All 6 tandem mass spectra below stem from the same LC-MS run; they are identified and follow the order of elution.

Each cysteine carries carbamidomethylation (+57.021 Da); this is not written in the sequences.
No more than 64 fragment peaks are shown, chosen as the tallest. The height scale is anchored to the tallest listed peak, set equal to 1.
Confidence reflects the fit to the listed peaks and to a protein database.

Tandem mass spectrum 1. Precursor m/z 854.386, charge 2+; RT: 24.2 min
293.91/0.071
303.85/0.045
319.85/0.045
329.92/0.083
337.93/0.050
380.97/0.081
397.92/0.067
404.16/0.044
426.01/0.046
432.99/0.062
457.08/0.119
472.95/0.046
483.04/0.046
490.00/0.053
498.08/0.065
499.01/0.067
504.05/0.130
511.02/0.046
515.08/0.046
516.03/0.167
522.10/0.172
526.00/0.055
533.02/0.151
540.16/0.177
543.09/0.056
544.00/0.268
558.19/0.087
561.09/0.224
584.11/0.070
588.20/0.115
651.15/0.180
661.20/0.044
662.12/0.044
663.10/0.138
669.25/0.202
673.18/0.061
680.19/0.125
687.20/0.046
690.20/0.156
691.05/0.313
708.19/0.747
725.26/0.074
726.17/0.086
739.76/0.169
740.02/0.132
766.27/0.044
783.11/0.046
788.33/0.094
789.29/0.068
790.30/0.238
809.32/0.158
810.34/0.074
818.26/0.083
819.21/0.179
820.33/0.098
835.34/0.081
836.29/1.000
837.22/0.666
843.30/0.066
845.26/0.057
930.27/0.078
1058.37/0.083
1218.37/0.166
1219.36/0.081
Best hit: TQFICQSCGTVHNR (fairly high, 90%)
Elemental formula: C69H110N24O23S2
Monoisotopic mass: 1706.7617 Da
Explained intensity: 7%
Bonds covered: 4 of 13
Residues the ladder does not order: T1-Q2, F3-I4, Q6-S7, C8-R14
Labelled peaks:
293.91/0.071 (none)
303.85/0.045 (none)
319.85/0.045 (none)
329.92/0.083 (none)
337.93/0.050 (none)
380.97/0.081 (none)
397.92/0.067 (none)
404.16/0.044 (none)
426.01/0.046 (none)
432.99/0.062 (none)
457.08/0.119 (none)
472.95/0.046 (none)
483.04/0.046 (none)
490.00/0.053 (none)
498.08/0.065 (none)
499.01/0.067 (none)
504.05/0.130 (none)
511.02/0.046 (none)
515.08/0.046 (none)
516.03/0.167 (none)
522.10/0.172 (none)
526.00/0.055 (none)
533.02/0.151 (none)
540.16/0.177 (none)
543.09/0.056 (none)
544.00/0.268 (none)
558.19/0.087 (none)
561.09/0.224 (none)
584.11/0.070 (none)
588.20/0.115 (none)
651.15/0.180 (none)
661.20/0.044 (none)
662.12/0.044 (none)
663.10/0.138 (none)
669.25/0.202 (none)
673.18/0.061 (none)
680.19/0.125 (none)
687.20/0.046 (none)
690.20/0.156 (none)
691.05/0.313 (none)
708.19/0.747 (none)
725.26/0.074 (none)
726.17/0.086 (none)
739.76/0.169 (y12^2)
740.02/0.132 (none)
766.27/0.044 (none)
783.11/0.046 (none)
788.33/0.094 (none)
789.29/0.068 (none)
790.30/0.238 (none)
809.32/0.158 (none)
810.34/0.074 (none)
818.26/0.083 (none)
819.21/0.179 (none)
820.33/0.098 (none)
835.34/0.081 (none)
836.29/1.000 (none)
837.22/0.666 (none)
843.30/0.066 (y7)
845.26/0.057 (none)
930.27/0.078 (none)
1058.37/0.083 (y9)
1218.37/0.166 (y10)
1219.36/0.081 (y10 M+1)

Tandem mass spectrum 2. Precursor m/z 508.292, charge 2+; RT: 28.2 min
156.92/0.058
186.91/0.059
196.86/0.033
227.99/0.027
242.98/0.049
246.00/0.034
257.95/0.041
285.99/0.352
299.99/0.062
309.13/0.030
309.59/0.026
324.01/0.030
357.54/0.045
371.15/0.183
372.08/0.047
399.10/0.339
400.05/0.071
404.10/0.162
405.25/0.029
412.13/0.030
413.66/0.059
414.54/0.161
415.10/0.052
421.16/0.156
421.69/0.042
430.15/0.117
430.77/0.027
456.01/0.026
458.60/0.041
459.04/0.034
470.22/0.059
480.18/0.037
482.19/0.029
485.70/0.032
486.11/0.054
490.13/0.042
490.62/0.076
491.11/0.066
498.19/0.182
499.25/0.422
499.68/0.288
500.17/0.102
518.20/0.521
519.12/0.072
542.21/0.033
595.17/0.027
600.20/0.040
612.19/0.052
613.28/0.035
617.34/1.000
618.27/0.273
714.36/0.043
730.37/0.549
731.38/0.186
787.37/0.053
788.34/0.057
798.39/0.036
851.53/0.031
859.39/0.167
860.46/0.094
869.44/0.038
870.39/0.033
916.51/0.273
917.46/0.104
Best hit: VGEIVNGTVK (high, 99%)
Elemental formula: C44H78N12O15
Monoisotopic mass: 1014.5710 Da
Explained intensity: 75%
Bonds covered: 8 of 9
Residues the ladder does not order: G7-T8
Labelled peaks:
156.92/0.058 (b2)
186.91/0.059 (none)
196.86/0.033 (none)
227.99/0.027 (none)
242.98/0.049 (none)
246.00/0.034 (y2)
257.95/0.041 (none)
285.99/0.352 (b3)
299.99/0.062 (none)
309.13/0.030 (y6^2)
309.59/0.026 (none)
324.01/0.030 (none)
357.54/0.045 (none)
371.15/0.183 (a4)
372.08/0.047 (none)
399.10/0.339 (b4)
400.05/0.071 (b4 M+1)
404.10/0.162 (y4)
405.25/0.029 (y4 M+1)
412.13/0.030 (none)
413.66/0.059 (none)
414.54/0.161 (none)
415.10/0.052 (none)
421.16/0.156 (y8-H2O^2)
421.69/0.042 (none)
430.15/0.117 (y8^2)
430.77/0.027 (none)
456.01/0.026 (none)
458.60/0.041 (none)
459.04/0.034 (none)
470.22/0.059 (a5)
480.18/0.037 (b5-H2O)
482.19/0.029 (none)
485.70/0.032 (none)
486.11/0.054 (none)
490.13/0.042 (none)
490.62/0.076 (none)
491.11/0.066 (none)
498.19/0.182 (b5)
499.25/0.422 (prec-H2O^2)
499.68/0.288 (none)
500.17/0.102 (none)
518.20/0.521 (y5)
519.12/0.072 (y5 M+1)
542.21/0.033 (none)
595.17/0.027 (b6-NH3)
600.20/0.040 (y6-NH3)
612.19/0.052 (b6)
613.28/0.035 (none)
617.34/1.000 (y6)
618.27/0.273 (y6 M+1)
714.36/0.043 (none)
730.37/0.549 (y7)
731.38/0.186 (y7 M+1)
787.37/0.053 (none)
788.34/0.057 (none)
798.39/0.036 (none)
851.53/0.031 (none)
859.39/0.167 (y8)
860.46/0.094 (y8 M+1)
869.44/0.038 (b9)
870.39/0.033 (none)
916.51/0.273 (y9)
917.46/0.104 (y9 M+1)

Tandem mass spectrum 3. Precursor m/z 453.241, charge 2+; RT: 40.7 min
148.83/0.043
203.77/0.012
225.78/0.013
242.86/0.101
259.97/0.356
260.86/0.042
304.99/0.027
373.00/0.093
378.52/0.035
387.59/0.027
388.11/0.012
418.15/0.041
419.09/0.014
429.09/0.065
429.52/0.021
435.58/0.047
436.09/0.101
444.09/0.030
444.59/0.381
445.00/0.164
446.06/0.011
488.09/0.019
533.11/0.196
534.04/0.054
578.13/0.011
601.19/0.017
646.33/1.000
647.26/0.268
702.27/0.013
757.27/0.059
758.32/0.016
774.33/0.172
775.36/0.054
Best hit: MQIDLTGK (high, 99%)
Elemental formula: C38H68N10O13S
Monoisotopic mass: 904.4688 Da
Explained intensity: 87%
Bonds covered: 6 of 7
Residues the ladder does not order: G7-K8
Labelled peaks:
148.83/0.043 (none)
203.77/0.012 (none)
225.78/0.013 (none)
242.86/0.101 (b2-NH3)
259.97/0.356 (b2)
260.86/0.042 (none)
304.99/0.027 (y3)
373.00/0.093 (b3)
378.52/0.035 (none)
387.59/0.027 (y7^2)
388.11/0.012 (none)
418.15/0.041 (y4)
419.09/0.014 (y4 M+1)
429.09/0.065 (none)
429.52/0.021 (none)
435.58/0.047 (none)
436.09/0.101 (none)
444.09/0.030 (none)
444.59/0.381 (prec-H2O^2)
445.00/0.164 (prec-NH3^2)
446.06/0.011 (none)
488.09/0.019 (b4)
533.11/0.196 (y5)
534.04/0.054 (y5 M+1)
578.13/0.011 (none)
601.19/0.017 (b5)
646.33/1.000 (y6)
647.26/0.268 (y6 M+1)
702.27/0.013 (b6)
757.27/0.059 (y7-NH3)
758.32/0.016 (y7-NH3 M+1)
774.33/0.172 (y7)
775.36/0.054 (y7 M+1)

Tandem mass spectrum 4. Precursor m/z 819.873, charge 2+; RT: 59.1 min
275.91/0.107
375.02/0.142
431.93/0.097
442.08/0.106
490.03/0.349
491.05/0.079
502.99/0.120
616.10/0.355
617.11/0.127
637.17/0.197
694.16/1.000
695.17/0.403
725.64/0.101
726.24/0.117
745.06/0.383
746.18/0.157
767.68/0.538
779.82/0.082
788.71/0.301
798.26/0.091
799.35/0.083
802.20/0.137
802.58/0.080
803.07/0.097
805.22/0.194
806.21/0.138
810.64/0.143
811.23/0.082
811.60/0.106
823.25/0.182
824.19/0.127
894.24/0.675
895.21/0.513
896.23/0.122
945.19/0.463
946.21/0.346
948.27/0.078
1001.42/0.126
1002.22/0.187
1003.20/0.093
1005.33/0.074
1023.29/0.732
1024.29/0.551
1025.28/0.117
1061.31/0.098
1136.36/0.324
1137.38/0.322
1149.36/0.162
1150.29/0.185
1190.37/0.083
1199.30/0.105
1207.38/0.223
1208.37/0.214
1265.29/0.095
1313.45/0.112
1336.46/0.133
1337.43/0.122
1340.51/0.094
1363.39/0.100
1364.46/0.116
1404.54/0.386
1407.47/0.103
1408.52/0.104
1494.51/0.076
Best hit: ACAEALEAEGFDVTR (high, 99%)
Elemental formula: C68H107N19O26S
Monoisotopic mass: 1637.7355 Da
Explained intensity: 66%
Bonds covered: 12 of 14
Residues the ladder does not order: A1-C2, T14-R15
Labelled peaks:
275.91/0.107 (y2)
375.02/0.142 (y3)
431.93/0.097 (b4)
442.08/0.106 (none)
490.03/0.349 (y4)
491.05/0.079 (y4 M+1)
502.99/0.120 (b5)
616.10/0.355 (b6)
617.11/0.127 (b6 M+1)
637.17/0.197 (y5)
694.16/1.000 (y6)
695.17/0.403 (y6 M+1)
725.64/0.101 (none)
726.24/0.117 (none)
745.06/0.383 (b7)
746.18/0.157 (b7 M+1)
767.68/0.538 (none)
779.82/0.082 (none)
788.71/0.301 (none)
798.26/0.091 (b8-H2O)
799.35/0.083 (none)
802.20/0.137 (none)
802.58/0.080 (none)
803.07/0.097 (none)
805.22/0.194 (y7-H2O)
806.21/0.138 (none)
810.64/0.143 (prec-H2O^2)
811.23/0.082 (none)
811.60/0.106 (none)
823.25/0.182 (y7)
824.19/0.127 (none)
894.24/0.675 (y8)
895.21/0.513 (none)
896.23/0.122 (none)
945.19/0.463 (b9)
946.21/0.346 (b9 M+1)
948.27/0.078 (none)
1001.42/0.126 (none)
1002.22/0.187 (b10)
1003.20/0.093 (b10 M+1)
1005.33/0.074 (y9-H2O)
1023.29/0.732 (y9)
1024.29/0.551 (y9 M+1)
1025.28/0.117 (none)
1061.31/0.098 (none)
1136.36/0.324 (y10)
1137.38/0.322 (none)
1149.36/0.162 (b11)
1150.29/0.185 (none)
1190.37/0.083 (y11-NH3)
1199.30/0.105 (none)
1207.38/0.223 (y11)
1208.37/0.214 (y11 M+1)
1265.29/0.095 (none)
1313.45/0.112 (none)
1336.46/0.133 (y12)
1337.43/0.122 (y12 M+1)
1340.51/0.094 (none)
1363.39/0.100 (b13)
1364.46/0.116 (none)
1404.54/0.386 (none)
1407.47/0.103 (y13)
1408.52/0.104 (y13 M+1)
1494.51/0.076 (none)

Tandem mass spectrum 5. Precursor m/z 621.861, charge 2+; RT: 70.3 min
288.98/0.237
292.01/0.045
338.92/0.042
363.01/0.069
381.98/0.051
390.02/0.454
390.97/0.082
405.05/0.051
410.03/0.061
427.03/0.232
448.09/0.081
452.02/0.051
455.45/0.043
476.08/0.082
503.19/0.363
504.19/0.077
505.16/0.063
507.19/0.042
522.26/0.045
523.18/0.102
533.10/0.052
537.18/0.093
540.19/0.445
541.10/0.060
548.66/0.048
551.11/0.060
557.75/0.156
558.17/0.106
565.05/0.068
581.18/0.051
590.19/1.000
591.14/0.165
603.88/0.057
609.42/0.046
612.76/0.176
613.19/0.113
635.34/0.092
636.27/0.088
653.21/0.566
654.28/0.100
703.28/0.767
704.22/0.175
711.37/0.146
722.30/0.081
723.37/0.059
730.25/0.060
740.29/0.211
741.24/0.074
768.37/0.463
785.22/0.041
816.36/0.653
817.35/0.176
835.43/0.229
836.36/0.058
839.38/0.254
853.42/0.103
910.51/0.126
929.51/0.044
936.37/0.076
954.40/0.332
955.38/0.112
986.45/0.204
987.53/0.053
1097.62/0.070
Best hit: GAQGLLISITGGR (high, 99%)
Elemental formula: C53H95N17O17
Monoisotopic mass: 1241.7092 Da
Explained intensity: 74%
Bonds covered: 9 of 12
Residues the ladder does not order: G1-A2, G11-R13
Labelled peaks:
288.98/0.237 (y3)
292.01/0.045 (none)
338.92/0.042 (none)
363.01/0.069 (none)
381.98/0.051 (none)
390.02/0.454 (y4)
390.97/0.082 (y4 M+1)
405.05/0.051 (none)
410.03/0.061 (b5-NH3)
427.03/0.232 (b5)
448.09/0.081 (none)
452.02/0.051 (none)
455.45/0.043 (none)
476.08/0.082 (none)
503.19/0.363 (y5)
504.19/0.077 (y5 M+1)
505.16/0.063 (none)
507.19/0.042 (none)
522.26/0.045 (b6-H2O)
523.18/0.102 (b6-NH3)
533.10/0.052 (none)
537.18/0.093 (none)
540.19/0.445 (b6)
541.10/0.060 (b6 M+1)
548.66/0.048 (none)
551.11/0.060 (none)
557.75/0.156 (y11^2)
558.17/0.106 (none)
565.05/0.068 (none)
581.18/0.051 (none)
590.19/1.000 (y6)
591.14/0.165 (y6 M+1)
603.88/0.057 (none)
609.42/0.046 (none)
612.76/0.176 (prec-H2O^2)
613.19/0.113 (none)
635.34/0.092 (b7-H2O)
636.27/0.088 (none)
653.21/0.566 (b7)
654.28/0.100 (b7 M+1)
703.28/0.767 (y7)
704.22/0.175 (y7 M+1)
711.37/0.146 (none)
722.30/0.081 (b8-H2O)
723.37/0.059 (none)
730.25/0.060 (none)
740.29/0.211 (b8)
741.24/0.074 (b8 M+1)
768.37/0.463 (none)
785.22/0.041 (none)
816.36/0.653 (y8)
817.35/0.176 (y8 M+1)
835.43/0.229 (b9-H2O)
836.36/0.058 (none)
839.38/0.254 (none)
853.42/0.103 (b9)
910.51/0.126 (none)
929.51/0.044 (y9)
936.37/0.076 (b10-H2O)
954.40/0.332 (b10)
955.38/0.112 (b10 M+1)
986.45/0.204 (y10)
987.53/0.053 (y10 M+1)
1097.62/0.070 (none)

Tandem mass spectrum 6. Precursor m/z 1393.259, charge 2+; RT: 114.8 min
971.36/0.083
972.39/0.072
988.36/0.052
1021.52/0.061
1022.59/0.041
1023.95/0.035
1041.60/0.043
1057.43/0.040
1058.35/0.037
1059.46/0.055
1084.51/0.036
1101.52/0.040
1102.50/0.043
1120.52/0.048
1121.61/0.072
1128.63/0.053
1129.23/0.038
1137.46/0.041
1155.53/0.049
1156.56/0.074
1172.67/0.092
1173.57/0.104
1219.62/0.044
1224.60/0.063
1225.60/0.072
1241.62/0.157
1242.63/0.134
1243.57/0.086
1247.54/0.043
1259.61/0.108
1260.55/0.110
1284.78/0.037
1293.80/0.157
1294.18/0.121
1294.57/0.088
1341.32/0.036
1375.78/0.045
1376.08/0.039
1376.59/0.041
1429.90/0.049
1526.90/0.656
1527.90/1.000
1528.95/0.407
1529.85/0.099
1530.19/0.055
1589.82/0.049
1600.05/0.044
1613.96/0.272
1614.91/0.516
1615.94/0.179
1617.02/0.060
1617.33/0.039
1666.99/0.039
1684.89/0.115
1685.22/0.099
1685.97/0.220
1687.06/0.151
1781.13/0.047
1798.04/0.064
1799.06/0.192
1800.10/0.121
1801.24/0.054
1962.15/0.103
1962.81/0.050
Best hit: ISPDVQANYLASPPLVVAYALAGTVQK (fairly high, 90%)
Elemental formula: C128H205N31O38
Monoisotopic mass: 2784.5062 Da
Explained intensity: 28%
Bonds covered: 8 of 26
Residues the ladder does not order: I1-Y9, P14-L15, A18-K27
Labelled peaks:
971.36/0.083 (b9-NH3)
972.39/0.072 (none)
988.36/0.052 (b9)
1021.52/0.061 (y10)
1022.59/0.041 (y10 M+1)
1023.95/0.035 (none)
1041.60/0.043 (none)
1057.43/0.040 (none)
1058.35/0.037 (none)
1059.46/0.055 (none)
1084.51/0.036 (b10-NH3)
1101.52/0.040 (b10)
1102.50/0.043 (none)
1120.52/0.048 (y11)
1121.61/0.072 (none)
1128.63/0.053 (none)
1129.23/0.038 (none)
1137.46/0.041 (none)
1155.53/0.049 (b11-NH3)
1156.56/0.074 (none)
1172.67/0.092 (b11)
1173.57/0.104 (none)
1219.62/0.044 (y12)
1224.60/0.063 (none)
1225.60/0.072 (none)
1241.62/0.157 (b12-H2O)
1242.63/0.134 (none)
1243.57/0.086 (none)
1247.54/0.043 (none)
1259.61/0.108 (b12)
1260.55/0.110 (none)
1284.78/0.037 (none)
1293.80/0.157 (none)
1294.18/0.121 (none)
1294.57/0.088 (none)
1341.32/0.036 (none)
1375.78/0.045 (none)
1376.08/0.039 (none)
1376.59/0.041 (none)
1429.90/0.049 (y14)
1526.90/0.656 (y15)
1527.90/1.000 (none)
1528.95/0.407 (none)
1529.85/0.099 (none)
1530.19/0.055 (none)
1589.82/0.049 (none)
1600.05/0.044 (none)
1613.96/0.272 (y16)
1614.91/0.516 (none)
1615.94/0.179 (none)
1617.02/0.060 (none)
1617.33/0.039 (none)
1666.99/0.039 (y17-H2O)
1684.89/0.115 (y17)
1685.22/0.099 (none)
1685.97/0.220 (none)
1687.06/0.151 (none)
1781.13/0.047 (y18-NH3)
1798.04/0.064 (y18)
1799.06/0.192 (none)
1800.10/0.121 (none)
1801.24/0.054 (none)
1962.15/0.103 (none)
1962.81/0.050 (none)

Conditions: The analysed material came from Rhizobium cf. leguminosarum. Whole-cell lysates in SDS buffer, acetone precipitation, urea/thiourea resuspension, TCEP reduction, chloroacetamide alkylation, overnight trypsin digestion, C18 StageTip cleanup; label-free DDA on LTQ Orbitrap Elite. Sample details: material: whole cell lysate; treatment: sulfoquinovose. enzyme=trypsin. Mass spectrometer LTQ Orbitrap Elite, fragmentation CID. Fragment m/z values are accurate only to about 0.5.